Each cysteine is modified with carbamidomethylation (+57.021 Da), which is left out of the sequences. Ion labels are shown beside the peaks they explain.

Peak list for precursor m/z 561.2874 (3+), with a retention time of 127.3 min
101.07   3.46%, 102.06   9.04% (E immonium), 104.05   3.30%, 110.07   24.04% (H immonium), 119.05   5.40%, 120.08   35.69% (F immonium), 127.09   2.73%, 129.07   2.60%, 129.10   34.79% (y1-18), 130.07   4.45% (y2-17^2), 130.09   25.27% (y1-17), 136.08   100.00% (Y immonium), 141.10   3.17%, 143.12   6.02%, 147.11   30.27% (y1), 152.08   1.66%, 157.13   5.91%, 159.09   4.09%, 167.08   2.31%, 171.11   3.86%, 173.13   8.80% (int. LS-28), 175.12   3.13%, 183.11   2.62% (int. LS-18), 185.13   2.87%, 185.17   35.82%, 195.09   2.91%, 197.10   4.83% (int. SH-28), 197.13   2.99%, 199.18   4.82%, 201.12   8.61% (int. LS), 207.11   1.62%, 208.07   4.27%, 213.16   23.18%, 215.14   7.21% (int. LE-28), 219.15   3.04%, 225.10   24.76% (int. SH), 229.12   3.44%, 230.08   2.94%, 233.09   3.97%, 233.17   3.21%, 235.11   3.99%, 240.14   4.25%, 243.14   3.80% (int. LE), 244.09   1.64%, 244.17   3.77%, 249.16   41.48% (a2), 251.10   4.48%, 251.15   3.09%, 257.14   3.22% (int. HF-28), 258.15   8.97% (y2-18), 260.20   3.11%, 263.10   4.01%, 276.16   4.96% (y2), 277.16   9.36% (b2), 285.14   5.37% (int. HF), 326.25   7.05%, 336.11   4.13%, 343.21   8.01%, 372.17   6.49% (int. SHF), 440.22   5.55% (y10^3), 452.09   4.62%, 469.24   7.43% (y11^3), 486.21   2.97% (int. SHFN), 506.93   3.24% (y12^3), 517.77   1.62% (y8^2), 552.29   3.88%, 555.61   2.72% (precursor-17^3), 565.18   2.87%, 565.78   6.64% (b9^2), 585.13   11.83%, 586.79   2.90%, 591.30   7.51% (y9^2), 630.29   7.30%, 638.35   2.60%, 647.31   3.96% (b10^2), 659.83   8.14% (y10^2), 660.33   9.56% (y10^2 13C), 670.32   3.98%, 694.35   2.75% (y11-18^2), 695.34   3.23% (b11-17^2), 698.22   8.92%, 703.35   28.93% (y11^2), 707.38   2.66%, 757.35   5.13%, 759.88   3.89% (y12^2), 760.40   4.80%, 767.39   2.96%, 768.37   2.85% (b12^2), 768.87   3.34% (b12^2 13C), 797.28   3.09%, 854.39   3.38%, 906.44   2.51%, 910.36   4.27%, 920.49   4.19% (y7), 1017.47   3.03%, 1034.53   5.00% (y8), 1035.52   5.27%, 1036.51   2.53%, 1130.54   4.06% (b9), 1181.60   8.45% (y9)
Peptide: YLSHFNPRDYLEK 99%
Formula: C78H112N20O22
Calculated mass: 1680.8260 Da
Intensity explained: 66%
Taxon: Homo sapiens
Observed mass: 1680.840 Da

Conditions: The sample derives from Homo sapiens. Recorded for this sample: method: Q Exactive, LC-MS/MS. How were the ions fragmented? By HCD.